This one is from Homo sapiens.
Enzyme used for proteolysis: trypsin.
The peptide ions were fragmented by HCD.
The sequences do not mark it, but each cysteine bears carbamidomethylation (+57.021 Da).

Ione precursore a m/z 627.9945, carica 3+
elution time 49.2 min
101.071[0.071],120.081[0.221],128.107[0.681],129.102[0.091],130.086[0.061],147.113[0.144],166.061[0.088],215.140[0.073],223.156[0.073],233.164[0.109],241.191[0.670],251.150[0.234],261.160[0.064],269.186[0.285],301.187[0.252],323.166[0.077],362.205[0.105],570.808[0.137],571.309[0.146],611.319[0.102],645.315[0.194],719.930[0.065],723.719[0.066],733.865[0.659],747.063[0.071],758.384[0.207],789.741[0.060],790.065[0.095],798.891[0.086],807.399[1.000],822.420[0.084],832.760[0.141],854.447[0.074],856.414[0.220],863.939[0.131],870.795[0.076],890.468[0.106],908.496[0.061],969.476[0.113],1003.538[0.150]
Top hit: (+42.01)-LIFPERIDPNPADSQK
Assignment confidence: 0.90
PTMs: acetylation on the N-terminus
Monoisotopic mass: 1880.9632 Da
Mass error: -0.8 ppm
Bonds covered: 7 of 15
Source protein: TIP41-like protein (TIPRL, O75663)
Protein's organism: Homo sapiens
Residues the ladder does not order: P4-D8, P9-N10, P11-D13, S14-Q15
Peak labels: immonium Q at 101.07; immonium F at 120.08; a1 at 128.11; y1-H2O at 129.10; y1-NH3 at 130.09; y1 at 147.11; int(IF-CO) at 233.16; a2 at 241.19; int(IF) at 261.16; b2 at 269.19; y6 2+ at 323.17; y3 at 362.21; y6 at 645.32; y13 2+ at 733.87; y14-NH3 2+ at 798.89; y14 2+ at 807.40; y8 at 856.41; y15 2+ at 863.94